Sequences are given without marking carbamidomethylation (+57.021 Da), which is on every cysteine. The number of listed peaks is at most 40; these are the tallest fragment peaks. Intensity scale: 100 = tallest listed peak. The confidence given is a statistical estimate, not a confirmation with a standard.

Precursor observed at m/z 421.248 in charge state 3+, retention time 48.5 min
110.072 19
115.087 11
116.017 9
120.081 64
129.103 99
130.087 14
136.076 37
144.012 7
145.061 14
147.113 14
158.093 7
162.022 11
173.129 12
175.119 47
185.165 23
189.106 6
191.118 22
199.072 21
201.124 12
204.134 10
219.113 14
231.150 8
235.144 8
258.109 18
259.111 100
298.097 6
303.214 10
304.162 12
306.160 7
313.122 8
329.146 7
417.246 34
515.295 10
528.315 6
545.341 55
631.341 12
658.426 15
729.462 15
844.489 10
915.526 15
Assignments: 120.08 imm F | 158.09 y_1-NH3 | 175.12 y_1 | 258.11 internal-AAD | 304.16 y_2 | 329.15 internal-AADA | 417.25 y_3 | 528.32 y_4-NH3 | 545.34 y_4 | 658.43 y_5 | 729.46 y_6 | 844.49 y_7 | 915.53 y_8
Assignment: KFAADAIKLER
Assignment confidence: 99%
Modifications: none; Monoisotopic mass: 1260.7190 Da; Share of listed intensity explained: 37%; Bond coverage: 8 of 10; Organism: Mus musculus; Residues whose order the peaks leave open: K1-A3

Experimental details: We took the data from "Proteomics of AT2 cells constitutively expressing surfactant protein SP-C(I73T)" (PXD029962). Source species: Mus musculus. Conditions of this sample: strain: C57BL/6J; material: isolated lung alveolar type 2 cells; genotype: Sftpc I73T knock-in (I73T/CreERT). The digestion used trypsin. Spectra were acquired by HCD fragmentation; the instrument was Q Exactive HF.